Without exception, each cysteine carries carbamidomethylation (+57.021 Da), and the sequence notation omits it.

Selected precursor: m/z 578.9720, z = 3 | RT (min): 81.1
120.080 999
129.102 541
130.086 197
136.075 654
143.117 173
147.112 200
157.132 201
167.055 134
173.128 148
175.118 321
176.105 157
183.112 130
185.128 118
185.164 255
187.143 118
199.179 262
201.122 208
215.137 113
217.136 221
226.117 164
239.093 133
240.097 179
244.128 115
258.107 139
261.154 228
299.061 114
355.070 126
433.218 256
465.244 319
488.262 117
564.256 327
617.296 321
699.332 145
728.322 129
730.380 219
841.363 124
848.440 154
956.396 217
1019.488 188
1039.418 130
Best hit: STTVTLIGTMLEQQGR
Match probability: 90%
Competing matches: -
Elemental formula: C72H127N21O26S
Calculated monoisotopic mass: 1733.8982 Da
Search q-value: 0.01
Order taken from the database: S1-I7, G8-M10, E12-G15
Peaks accounted for: y1 175.12, y5 617.30, y6 730.38, y9 1019.49
Probably mixed in: RFEMYNDTVLGFNK (3+, m/z 578.61): y1 147.11, y2 261.15, b3 433.22, y4 465.24, b4 564.26, b6 841.36

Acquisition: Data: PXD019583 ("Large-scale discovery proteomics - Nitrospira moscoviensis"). The sample derives from Nitrospira moscoviensis. Protein digestion was performed with trypsin. These spectra were measured on Q Exactive.